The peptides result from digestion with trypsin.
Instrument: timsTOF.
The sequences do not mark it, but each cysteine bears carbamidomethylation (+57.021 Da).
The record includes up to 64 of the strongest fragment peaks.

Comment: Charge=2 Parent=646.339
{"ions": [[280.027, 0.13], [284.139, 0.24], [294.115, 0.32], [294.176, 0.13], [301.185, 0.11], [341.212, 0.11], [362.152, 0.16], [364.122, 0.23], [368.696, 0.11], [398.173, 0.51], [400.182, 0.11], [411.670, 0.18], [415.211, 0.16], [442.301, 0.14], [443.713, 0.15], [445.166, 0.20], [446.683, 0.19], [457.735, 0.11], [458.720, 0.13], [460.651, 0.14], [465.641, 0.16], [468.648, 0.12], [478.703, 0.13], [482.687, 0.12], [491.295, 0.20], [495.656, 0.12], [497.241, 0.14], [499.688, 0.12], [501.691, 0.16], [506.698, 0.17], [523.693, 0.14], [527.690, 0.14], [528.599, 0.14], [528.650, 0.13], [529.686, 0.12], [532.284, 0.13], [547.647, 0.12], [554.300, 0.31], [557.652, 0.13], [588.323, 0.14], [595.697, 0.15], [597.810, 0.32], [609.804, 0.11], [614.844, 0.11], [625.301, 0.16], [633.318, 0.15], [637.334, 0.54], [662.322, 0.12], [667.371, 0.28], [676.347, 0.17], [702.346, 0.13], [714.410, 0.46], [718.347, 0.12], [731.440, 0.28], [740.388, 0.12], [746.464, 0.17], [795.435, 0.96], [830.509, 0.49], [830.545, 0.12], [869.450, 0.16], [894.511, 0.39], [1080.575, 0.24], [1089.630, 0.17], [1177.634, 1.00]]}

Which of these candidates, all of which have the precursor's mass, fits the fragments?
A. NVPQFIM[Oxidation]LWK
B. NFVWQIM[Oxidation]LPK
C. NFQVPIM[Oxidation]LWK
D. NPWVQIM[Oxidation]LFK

D = NPWVQIM[Oxidation]LFK.

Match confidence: very high
Marked peaks:
m/z 1177.634: y9
m/z 795.435: y6
m/z 637.334: precursor-18^2+
m/z 398.173: b3
m/z 830.509: y7-64
m/z 894.511: y7
m/z 554.300: y4
m/z 731.440: y6-64
m/z 667.371: y5
m/z 1080.575: y8
m/z 625.301: b5
m/z 497.241: b4
m/z 294.176: y2
m/z 532.284: y8-17^2+
m/z 341.212: int(VQI)